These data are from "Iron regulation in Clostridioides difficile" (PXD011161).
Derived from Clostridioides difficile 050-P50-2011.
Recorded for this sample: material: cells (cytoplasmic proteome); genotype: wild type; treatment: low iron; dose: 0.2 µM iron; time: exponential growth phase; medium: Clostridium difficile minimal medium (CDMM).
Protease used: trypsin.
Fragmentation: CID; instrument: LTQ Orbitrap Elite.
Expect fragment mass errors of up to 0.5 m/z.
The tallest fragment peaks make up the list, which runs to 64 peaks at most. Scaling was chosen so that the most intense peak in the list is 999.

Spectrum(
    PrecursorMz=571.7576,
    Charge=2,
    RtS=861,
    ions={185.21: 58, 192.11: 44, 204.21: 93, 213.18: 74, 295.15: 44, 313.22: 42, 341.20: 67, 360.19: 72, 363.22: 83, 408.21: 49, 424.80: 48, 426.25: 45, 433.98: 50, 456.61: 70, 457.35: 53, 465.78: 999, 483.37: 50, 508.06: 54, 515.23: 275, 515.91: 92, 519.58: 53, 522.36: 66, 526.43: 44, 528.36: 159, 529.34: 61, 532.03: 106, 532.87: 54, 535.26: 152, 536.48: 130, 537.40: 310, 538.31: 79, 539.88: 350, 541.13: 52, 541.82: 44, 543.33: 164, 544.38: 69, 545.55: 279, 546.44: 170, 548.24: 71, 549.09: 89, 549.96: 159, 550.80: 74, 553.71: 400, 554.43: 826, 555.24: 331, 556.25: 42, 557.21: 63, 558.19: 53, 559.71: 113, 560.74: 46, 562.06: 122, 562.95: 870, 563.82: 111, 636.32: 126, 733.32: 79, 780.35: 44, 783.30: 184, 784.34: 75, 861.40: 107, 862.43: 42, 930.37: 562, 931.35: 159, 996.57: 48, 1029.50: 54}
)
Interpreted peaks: 363.22 [y3+ +SEK], 535.26 [y5+ +GD], 636.32 [y6+ +T], 783.30 [y7+ +M[Oxidation]], 930.37 [y8+ +M[Oxidation]], 465.78 [y8++], 1029.50 [y9+ +V], 515.23 [y9++], 213.18 [b2+ +IV], 360.19 [b3+ +M[Oxidation]], 780.35 [b7+], 996.57 [b9+ +SE], 185.21 [a2+], 562.95 [prec-H2O++], 784.34 [y7+ 13C], 931.35 [y8+ 13C]
Top candidate: IVM[Oxidation]M[Oxidation]TGDSEK 0.99
Mods: oxidation on M3 and oxidation on M4 | Theoretical neutral mass: 1141.4995 Da | Mass error: +1.0 ppm | Matched intensity: 40% | Backbone bonds with an ion: 7 of 9 | From protein: Cd(2+)-exporting ATPase (copA_2, A0AB74R8D6) | Neutral mass: 1141.501 Da